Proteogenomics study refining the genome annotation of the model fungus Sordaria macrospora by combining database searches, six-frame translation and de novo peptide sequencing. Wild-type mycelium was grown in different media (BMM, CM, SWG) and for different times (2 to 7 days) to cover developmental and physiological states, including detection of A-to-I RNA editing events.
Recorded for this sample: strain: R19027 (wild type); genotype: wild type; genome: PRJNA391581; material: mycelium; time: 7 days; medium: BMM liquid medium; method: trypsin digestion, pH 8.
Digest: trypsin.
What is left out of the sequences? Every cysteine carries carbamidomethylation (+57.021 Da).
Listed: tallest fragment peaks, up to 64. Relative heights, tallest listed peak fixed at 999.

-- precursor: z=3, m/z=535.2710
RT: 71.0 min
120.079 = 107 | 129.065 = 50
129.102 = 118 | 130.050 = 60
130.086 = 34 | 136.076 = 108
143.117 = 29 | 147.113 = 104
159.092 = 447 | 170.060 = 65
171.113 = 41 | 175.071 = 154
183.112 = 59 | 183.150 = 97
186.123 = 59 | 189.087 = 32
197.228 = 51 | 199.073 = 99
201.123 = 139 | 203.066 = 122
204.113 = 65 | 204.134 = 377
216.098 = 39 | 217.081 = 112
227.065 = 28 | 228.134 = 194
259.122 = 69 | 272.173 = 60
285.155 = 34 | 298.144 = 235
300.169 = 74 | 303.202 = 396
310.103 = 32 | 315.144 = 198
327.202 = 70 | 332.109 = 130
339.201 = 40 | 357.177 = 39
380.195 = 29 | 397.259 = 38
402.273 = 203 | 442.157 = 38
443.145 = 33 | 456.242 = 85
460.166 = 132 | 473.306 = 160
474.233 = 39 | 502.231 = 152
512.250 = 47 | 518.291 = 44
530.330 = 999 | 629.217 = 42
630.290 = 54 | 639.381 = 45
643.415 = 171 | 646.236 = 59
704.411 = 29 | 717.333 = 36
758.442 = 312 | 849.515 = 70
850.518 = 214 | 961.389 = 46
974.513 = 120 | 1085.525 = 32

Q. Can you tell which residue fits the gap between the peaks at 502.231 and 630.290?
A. Between the peaks lies a gap of 128.059, matching glutamine (Q), for which the residue mass is 128.059.

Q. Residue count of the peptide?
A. 15 amino acid residues.

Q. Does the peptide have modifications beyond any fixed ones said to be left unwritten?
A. No, none.

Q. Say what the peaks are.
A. 147.113 [y1+], 204.134 [y2+], 303.202 [y3+], 402.273 [y4+], 473.306 [y5+], 530.330 [y6+], 643.415 [y7+], 758.442 [y8+], 974.513 [y10+], 203.066 [b2+], 502.231 [b4+], 630.290 [b5+], 717.333 [b6+], 961.389 [b8+], 129.102 [y1-H2O+], 130.086 [y1-NH3+], 186.123 [y2-H2O+], 298.144 [b3-H2O+], 175.071 [a2+], 474.233 [a4+], 129.065 [internal GA], 143.117 [internal LG-CO], 171.113 [internal LG], 183.112 [internal SL-H2O], 189.087 [internal SE-CO], 199.073 [internal SE-H2O], 201.123 [internal SL], 216.098 [internal QS], 217.081 [internal SE], 228.134 [internal GAV], 272.173 [internal LW-CO], 300.169 [internal LW], 315.144 [internal WQ], 327.202 [internal GAVV], 332.109 [internal SED], 357.177 [internal DLGA], 460.166 [internal QSED], 159.092 [Imm-W]

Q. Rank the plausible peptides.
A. DSLWQSEDLGAVVGK
Match confidence: secure, 99%
Close rivals: none

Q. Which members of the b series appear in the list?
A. b2, b4, b5, b6 and b8.

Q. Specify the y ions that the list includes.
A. y1, y2, y3, y4, y5, y6, y7, y8 and y10.